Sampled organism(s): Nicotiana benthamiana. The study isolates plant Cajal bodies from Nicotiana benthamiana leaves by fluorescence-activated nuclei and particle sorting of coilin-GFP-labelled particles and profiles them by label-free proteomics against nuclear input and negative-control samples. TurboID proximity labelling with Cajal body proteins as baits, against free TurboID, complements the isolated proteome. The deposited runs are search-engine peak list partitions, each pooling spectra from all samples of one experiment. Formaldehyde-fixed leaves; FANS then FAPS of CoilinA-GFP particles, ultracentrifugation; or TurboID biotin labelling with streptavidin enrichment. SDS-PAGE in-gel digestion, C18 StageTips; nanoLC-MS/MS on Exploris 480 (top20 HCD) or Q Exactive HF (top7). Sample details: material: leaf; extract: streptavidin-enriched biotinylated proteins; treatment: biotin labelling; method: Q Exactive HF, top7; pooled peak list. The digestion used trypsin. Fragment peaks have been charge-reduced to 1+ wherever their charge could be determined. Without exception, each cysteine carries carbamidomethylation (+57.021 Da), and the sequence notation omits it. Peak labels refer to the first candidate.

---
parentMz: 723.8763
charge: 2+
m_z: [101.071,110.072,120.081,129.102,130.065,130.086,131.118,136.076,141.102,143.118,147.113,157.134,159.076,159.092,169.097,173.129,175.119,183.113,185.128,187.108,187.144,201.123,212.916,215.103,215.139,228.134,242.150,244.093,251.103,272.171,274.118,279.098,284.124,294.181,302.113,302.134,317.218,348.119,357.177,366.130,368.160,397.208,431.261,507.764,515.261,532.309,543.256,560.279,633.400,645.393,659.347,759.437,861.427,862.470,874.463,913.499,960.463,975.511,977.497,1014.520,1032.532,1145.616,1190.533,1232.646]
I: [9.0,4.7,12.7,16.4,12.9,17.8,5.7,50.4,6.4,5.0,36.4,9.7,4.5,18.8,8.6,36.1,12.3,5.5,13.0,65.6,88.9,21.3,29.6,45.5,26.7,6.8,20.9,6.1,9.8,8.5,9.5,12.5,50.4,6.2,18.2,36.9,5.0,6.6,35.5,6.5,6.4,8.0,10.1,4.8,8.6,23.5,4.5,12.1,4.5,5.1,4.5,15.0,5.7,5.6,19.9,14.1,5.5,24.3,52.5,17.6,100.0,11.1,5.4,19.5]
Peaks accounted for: y1-18 at 129.10, y1-17 at 130.09, y1 at 147.11, int GT at 159.08, int SL-28 at 173.13, int SL-18 at 183.11, a2 at 187.11, int IT-28 at 187.14, int SL at 201.12, b2 at 215.10, int IT at 215.14, int NI at 228.13, b3-18 at 284.12, b3 at 302.13, y3 at 317.22, b4-18 at 397.21, y4 at 431.26, y10-18^2 at 507.76, y5 at 532.31, y6 at 645.39, y7 at 759.44, y8 at 874.46, y9 at 975.51, y10-18 at 1014.52, y10 at 1032.53, y11 at 1145.62, y12 at 1232.65
Likeliest peptide: DVSLGTDNITNGLK, 0.99
Modified residues: none
Molecular formula: C60H103N17O24
Bonds covered: 11 of 13
Protein: Uncharacterized WD repeat-containing protein C17D11.16 (LOC104246887, A0A1U7YGL4)